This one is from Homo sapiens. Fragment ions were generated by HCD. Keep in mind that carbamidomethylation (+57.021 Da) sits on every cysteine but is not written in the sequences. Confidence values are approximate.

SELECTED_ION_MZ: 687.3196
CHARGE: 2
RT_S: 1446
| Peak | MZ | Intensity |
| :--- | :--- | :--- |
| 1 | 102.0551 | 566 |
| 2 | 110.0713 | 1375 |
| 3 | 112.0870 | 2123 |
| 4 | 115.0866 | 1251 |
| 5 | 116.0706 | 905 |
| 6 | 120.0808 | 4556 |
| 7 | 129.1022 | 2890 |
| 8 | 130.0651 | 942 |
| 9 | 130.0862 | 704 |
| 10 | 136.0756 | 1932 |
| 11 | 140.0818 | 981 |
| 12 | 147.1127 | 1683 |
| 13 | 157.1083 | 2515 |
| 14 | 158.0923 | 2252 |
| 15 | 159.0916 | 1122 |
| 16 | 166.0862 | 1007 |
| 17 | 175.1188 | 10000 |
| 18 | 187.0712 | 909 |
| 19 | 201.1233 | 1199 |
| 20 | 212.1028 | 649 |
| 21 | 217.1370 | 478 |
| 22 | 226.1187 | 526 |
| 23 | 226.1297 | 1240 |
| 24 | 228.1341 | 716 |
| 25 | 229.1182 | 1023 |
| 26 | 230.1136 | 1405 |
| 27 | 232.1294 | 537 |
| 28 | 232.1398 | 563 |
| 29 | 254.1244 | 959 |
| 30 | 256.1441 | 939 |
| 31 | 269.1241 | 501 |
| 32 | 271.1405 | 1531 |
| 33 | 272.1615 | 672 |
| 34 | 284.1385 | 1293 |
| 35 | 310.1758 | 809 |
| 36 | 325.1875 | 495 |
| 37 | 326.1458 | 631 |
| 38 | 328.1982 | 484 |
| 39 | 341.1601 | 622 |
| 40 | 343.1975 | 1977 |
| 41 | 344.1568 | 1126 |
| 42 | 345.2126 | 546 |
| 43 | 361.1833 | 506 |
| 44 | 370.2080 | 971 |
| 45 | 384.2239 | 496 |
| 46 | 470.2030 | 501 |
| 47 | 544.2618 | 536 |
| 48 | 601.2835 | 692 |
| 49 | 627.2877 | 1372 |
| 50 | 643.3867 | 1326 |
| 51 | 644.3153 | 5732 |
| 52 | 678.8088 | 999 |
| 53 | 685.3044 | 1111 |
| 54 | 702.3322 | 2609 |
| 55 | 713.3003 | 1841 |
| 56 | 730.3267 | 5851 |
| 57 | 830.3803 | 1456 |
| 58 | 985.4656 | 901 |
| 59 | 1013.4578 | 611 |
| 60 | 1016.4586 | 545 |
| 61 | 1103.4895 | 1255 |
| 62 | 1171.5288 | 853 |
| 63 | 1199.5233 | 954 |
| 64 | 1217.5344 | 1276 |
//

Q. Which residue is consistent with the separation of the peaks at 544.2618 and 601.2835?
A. A gap of 57.0217 fits glycine (G), residue mass 57.0215.

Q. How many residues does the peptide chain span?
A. The peptide is 11 residues long.

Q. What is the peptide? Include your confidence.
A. RNSWGEPWGER (99%)

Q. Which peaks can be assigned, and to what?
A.
175.12	y1
361.18	y3
644.32	y5
830.38	y7
1016.46	y8
1103.49	y9
1217.53	y10
544.26	b4
601.28	b5
730.33	b6
1013.46	b8
1199.52	b10
157.11	y1-H2O
158.09	y1-NH3
344.16	y3-NH3
627.29	y5-NH3
254.12	b2-NH3
341.16	b3-NH3
713.30	b6-NH3
702.33	a6
985.47	a8
1171.53	a10
678.81	p-NH3^2
187.07	int(GE)
256.14	int(PW-CO)
284.14	int(PW)
470.20	int(WGEP)
102.06	immonium E
112.09	immonium R-NH3
159.09	immonium W

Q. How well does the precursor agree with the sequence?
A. The theoretical value, m/z 687.3209, yields a relative error of -1.9 ppm.

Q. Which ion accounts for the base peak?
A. The signal at m/z 175.1188 corresponds to y1, namely the last residue (R), charge 1+.

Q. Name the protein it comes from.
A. Cathepsin Z (CTSZ, Q9UBR2), residues 260 to 270.

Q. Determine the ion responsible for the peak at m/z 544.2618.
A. The peak at m/z 544.2618 is b4: the first 4 residues (RNSW), charge 1+.